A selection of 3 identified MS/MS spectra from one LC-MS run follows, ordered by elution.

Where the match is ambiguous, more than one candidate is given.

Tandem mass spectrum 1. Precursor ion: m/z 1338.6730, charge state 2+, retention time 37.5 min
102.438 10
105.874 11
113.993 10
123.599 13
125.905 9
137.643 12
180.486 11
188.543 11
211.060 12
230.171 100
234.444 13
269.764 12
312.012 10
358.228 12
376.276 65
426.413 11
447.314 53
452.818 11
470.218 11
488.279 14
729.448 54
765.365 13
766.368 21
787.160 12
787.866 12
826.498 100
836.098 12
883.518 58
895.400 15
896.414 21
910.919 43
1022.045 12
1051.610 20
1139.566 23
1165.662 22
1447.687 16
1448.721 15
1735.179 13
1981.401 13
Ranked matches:
- [Acetyl]-AM[Oxidation]NYSAK[TMT6plex]DEVDGGPAGPPGGAAK[TMT6plex], fairly high, 90%
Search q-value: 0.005; Protein match: Cell cycle control protein 50A (Tmem30a, Q8VEK0); Observed mass: 2675.331 Da
Annotated peaks:
102.438 10 none
105.874 11 none
113.993 10 none
123.599 13 none
125.905 9 none
137.643 12 none
180.486 11 none
188.543 11 none
211.060 12 none
230.171 100 whole tag
234.444 13 none
269.764 12 none
312.012 10 none
358.228 12 none
376.276 65 y1
426.413 11 none
447.314 53 y2
452.818 11 none
470.218 11 none
488.279 14 none
729.448 54 y6
765.365 13 none
766.368 21 none
787.160 12 none
787.866 12 none
826.498 100 y7
836.098 12 none
883.518 58 y8
895.400 15 none
896.414 21 none
910.919 43 none
1022.045 12 none
1051.610 20 y10
1139.566 23 none
1165.662 22 y12
1447.687 16 b11-CH4SO
1448.721 15 none
1735.179 13 none
1981.401 13 none

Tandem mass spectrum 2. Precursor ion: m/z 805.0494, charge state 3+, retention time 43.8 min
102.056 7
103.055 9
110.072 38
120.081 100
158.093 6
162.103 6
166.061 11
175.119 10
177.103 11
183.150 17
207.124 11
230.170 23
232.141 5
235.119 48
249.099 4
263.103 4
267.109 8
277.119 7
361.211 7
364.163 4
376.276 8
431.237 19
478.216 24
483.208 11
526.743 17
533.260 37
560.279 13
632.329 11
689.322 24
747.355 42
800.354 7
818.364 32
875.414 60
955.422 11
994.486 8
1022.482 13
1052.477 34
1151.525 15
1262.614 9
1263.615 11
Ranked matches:
- [TMT6plex]-MGDVDAGFEPLPHEEEAQGR, high, 99%
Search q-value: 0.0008; Protein match: Hemicentin-2 (Hmcn2, A2AJ76); Observed mass: 2412.126 Da
Annotated peaks:
102.056 7 imm E
103.055 9 none
110.072 38 imm H
120.081 100 imm F
158.093 6 y1-NH3
162.103 6 none
166.061 11 none
175.119 10 y1
177.103 11 none
183.150 17 none
207.124 11 PH-CO internal
230.170 23 whole tag
232.141 5 y2
235.119 48 PH internal
249.099 4 HE-H2O internal
263.103 4 none
267.109 8 HE internal
277.119 7 FE internal
361.211 7 b1
364.163 4 PHE internal
376.276 8 none
431.237 19 y4
478.216 24 y8(2+)
483.208 11 none
526.743 17 y9(2+)
533.260 37 b3
560.279 13 y5
632.329 11 b4
689.322 24 y6
747.355 42 b5
800.354 7 y7-H2O
818.364 32 y7
875.414 60 b7
955.422 11 y8
994.486 8 a8
1022.482 13 b8
1052.477 34 y9
1151.525 15 b9
1262.614 9 y11
1263.615 11 y11+i

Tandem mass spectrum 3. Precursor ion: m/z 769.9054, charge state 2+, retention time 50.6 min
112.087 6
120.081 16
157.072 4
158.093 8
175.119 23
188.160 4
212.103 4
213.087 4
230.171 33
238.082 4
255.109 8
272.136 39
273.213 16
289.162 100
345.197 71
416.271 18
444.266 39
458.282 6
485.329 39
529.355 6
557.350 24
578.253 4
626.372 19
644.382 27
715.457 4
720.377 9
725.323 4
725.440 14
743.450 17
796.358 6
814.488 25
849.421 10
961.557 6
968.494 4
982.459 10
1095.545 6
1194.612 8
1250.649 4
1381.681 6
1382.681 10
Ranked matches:
- [TMT6plex]-DVLSVAFSSDNR, high, 99%
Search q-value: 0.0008; Protein match: Small ribosomal subunit protein RACK1 (Rack1, P68040); Observed mass: 1537.796 Da
Annotated peaks:
112.087 6 imm R-NH3
120.081 16 imm F
157.072 4 none
158.093 8 y1-NH3
175.119 23 y1
188.160 4 none
212.103 4 none
213.087 4 none
230.171 33 whole tag
238.082 4 none
255.109 8 none
272.136 39 y2-NH3
273.213 16 none
289.162 100 y2
345.197 71 b1
416.271 18 a2
444.266 39 b2
458.282 6 none
485.329 39 none
529.355 6 a3
557.350 24 b3
578.253 4 y5
626.372 19 b4-H2O
644.382 27 b4
715.457 4 a5
720.377 9 none
725.323 4 y6
725.440 14 b5-H2O
743.450 17 b5
796.358 6 y7
814.488 25 b6
849.421 10 none
961.557 6 b7
968.494 4 none
982.459 10 y9
1095.545 6 y10
1194.612 8 y11
1250.649 4 b10
1381.681 6 none
1382.681 10 none

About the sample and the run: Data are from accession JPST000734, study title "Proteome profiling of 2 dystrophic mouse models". This one is from Mus musculus. Cleaved with trypsin. The mass spectrometer used was Q Exactive, with HCD as the fragmentation method.